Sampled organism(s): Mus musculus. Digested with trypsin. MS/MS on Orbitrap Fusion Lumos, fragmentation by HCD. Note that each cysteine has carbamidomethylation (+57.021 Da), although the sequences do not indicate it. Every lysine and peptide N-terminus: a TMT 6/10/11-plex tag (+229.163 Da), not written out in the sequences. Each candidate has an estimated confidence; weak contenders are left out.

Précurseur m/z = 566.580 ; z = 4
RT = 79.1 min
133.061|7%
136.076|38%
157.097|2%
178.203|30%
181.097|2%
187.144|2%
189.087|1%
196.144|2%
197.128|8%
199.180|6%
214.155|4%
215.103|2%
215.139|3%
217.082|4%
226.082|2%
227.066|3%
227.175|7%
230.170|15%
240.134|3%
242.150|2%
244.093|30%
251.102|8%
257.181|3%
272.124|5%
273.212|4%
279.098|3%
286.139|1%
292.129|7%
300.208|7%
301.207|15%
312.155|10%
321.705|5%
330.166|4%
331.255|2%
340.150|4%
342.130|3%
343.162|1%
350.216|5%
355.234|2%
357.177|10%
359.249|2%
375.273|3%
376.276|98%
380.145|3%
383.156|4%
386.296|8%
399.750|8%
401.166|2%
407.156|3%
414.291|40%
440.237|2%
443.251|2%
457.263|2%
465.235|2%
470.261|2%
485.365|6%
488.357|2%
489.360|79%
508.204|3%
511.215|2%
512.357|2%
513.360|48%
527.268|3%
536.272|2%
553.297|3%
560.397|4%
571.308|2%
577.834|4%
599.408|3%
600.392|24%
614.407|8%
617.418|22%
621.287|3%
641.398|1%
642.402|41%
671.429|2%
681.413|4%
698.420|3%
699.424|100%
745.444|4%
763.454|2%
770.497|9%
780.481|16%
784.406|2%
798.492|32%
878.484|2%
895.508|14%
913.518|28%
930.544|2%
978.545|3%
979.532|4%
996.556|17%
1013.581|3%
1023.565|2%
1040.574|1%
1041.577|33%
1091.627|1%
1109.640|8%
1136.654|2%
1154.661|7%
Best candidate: ALVEGVDQLLTDYQIK
Estimated probability: 99%
Theoretical neutral mass: 2262.2877 Da; Explained intensity: 86%; Protein: Complement C5 (C5, P06684); Taxon: Mus musculus; Observed mass: 2262.291 Da
Fragment ions: 699.424 b5+ | 376.276 y1+ | 489.360 y2+ | 513.360 b3+ | 642.402 b4+ | 414.291 b2+ | 136.076 Imm-Y | 1041.577 b8+ | 798.492 b6+ | 244.093 int(DQ) | 913.518 b7+ | 600.392 y3-NH3+ | 617.418 y3+ | 996.556 y6+ | 780.481 y4+ | 301.207 b1+ | 230.170 tag ion | 895.508 y5+ | 357.177 int(DQL) | 312.155 int(LTD-H2O) | 770.497 a6+ | 197.128 int(LT-H2O) | 386.296 a2+ | 251.102 int(DY-CO) | 1109.640 y7+ | 614.407 a4+ | 292.129 int(YQ) | 1154.661 b9+ | 227.175 int(LL) | 485.365 a3+ | 199.180 int(LL-CO) | 272.124 int(GVD) | 217.082 int(TD) | 214.155 int(QL-CO) | 330.166 int(LTD) | 681.413 b5-H2O+ | 979.532 y6-NH3+ | 273.212 a1+ | 1013.581 a8+ | 215.139 int(LT) | 599.408 y3-H2O+ | 279.098 int(DY) | 380.145 int(TDY) | 508.204 int(TDYQ) | 407.156 int(DYQ) | 978.545 y6-H2O+ | 215.103 int(VD) | 359.249 y1-NH3+ | 878.484 y5-NH3+ | 157.097 int(GV) | 443.251 int(LLTD) | 401.166 int(EGVD) | 470.261 int(DQLL) | 1136.654 b9-H2O+ | 242.150 int(QL) | 187.144 int(LT-CO) | 763.454 y4-NH3+ | 671.429 a5+ | 1023.565 b8-H2O+ | 355.234 int(QLL) | 189.087 int(TD-CO) | 1091.627 y7-H2O+ | 343.162 int(VDQ) | 286.139 int(VEG)